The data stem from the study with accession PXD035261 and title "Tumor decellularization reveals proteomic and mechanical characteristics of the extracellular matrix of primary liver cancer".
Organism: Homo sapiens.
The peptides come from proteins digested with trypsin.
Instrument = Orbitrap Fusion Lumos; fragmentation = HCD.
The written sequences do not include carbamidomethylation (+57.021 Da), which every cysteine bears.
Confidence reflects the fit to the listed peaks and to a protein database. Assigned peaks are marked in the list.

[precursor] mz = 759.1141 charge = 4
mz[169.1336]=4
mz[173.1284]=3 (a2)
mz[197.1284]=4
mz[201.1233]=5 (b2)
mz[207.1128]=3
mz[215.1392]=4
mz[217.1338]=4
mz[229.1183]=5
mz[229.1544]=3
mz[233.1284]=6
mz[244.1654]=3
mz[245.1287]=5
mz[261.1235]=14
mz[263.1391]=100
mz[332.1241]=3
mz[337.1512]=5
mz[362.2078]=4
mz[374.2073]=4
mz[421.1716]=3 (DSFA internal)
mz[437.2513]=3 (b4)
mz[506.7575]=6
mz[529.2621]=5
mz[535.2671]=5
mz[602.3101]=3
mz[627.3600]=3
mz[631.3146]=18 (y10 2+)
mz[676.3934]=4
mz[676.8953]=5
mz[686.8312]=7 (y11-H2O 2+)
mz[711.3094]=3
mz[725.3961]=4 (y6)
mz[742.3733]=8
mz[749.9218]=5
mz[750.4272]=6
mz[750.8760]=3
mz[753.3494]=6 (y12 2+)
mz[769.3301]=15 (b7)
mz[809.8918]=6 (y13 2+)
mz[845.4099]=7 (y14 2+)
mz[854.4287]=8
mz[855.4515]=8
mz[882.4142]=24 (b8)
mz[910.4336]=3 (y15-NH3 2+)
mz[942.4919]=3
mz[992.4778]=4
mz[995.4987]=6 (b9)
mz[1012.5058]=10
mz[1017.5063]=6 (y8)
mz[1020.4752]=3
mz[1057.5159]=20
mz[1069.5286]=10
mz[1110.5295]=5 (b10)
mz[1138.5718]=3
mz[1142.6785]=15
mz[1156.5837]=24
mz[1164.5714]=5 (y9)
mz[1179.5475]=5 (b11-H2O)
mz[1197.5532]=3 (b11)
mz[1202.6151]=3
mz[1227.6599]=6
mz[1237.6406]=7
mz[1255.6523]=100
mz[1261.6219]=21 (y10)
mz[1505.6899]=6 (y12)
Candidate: SLHVGCDLIDSFALDEPFYEHLQAEK (confidence 0.99)
Precursor error: +1.5 ppm
Protein's organism: Homo sapiens
Precursor neutral mass: 3032.427 Da